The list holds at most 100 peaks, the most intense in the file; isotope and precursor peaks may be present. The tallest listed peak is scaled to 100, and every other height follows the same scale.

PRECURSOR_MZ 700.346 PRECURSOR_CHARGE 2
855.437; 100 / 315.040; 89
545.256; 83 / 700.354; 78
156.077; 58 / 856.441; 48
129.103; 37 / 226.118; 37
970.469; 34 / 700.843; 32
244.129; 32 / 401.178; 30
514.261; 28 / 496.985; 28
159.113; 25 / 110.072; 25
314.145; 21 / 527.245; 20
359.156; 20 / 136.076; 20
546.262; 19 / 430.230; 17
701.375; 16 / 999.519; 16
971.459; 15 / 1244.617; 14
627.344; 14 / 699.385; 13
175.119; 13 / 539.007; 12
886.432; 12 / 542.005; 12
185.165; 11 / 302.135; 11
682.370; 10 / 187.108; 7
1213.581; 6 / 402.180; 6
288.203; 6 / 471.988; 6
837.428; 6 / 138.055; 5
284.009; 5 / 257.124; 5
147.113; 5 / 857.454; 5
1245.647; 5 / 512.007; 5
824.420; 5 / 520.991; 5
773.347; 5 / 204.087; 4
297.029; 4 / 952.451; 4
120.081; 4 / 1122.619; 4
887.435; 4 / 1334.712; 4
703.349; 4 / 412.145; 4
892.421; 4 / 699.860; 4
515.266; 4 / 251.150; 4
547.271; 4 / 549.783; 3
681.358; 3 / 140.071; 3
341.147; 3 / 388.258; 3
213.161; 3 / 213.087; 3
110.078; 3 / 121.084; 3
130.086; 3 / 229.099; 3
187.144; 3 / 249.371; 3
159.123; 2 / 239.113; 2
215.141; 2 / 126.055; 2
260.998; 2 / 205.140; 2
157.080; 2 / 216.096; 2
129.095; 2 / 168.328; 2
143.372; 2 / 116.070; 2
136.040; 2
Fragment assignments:
y1 +H: 156.08
y2 +T: 257.12
y3 +G: 314.15
y4 +S: 401.18
y5 +L: 514.26
y6 +L: 627.34
y8 +PM: 855.44
y9 +D: 970.47
y10++ +K: 549.78
y11 +D: 1213.58
b2 +SV: 187.11
b3 +D: 302.14
b4 +K: 430.23
b5 +D: 545.26
b7 +PM: 773.35
b8 +L: 886.43
b9 +L: 999.52
b12 +SGT: 1244.62
y2-H2O: 239.11
y8-H2O: 837.43
y9-H2O: 952.45
b5-H2O: 527.25
a2: 159.11
int(DP): 213.09
int(PM): 229.10
int(DK): 244.13
int(DKD): 359.16
immonium H: 110.07
y1 13C: 157.08
y4 13C: 402.18
y5 13C: 515.27
b5 13C: 546.26
b5 13C2: 547.27
y8 13C: 856.44
b8 13C: 887.44
First choice: SVDKDPMLLSGTH
Estimated confidence: firm
PTMs: none
Calculated mass: 1398.6813 Da
Backbone bonds with an ion: 10 of 12
From protein: Plasma membrane calcium-transporting ATPase 2 (ATP2B2, Q01814)
Species: Homo sapiens
Neutral mass: 1398.677 Da
Order not fixed by the main ion series: S1-V2, P6-M7

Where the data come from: Sample from Homo sapiens. For these spectra the fragmentation method was HCD.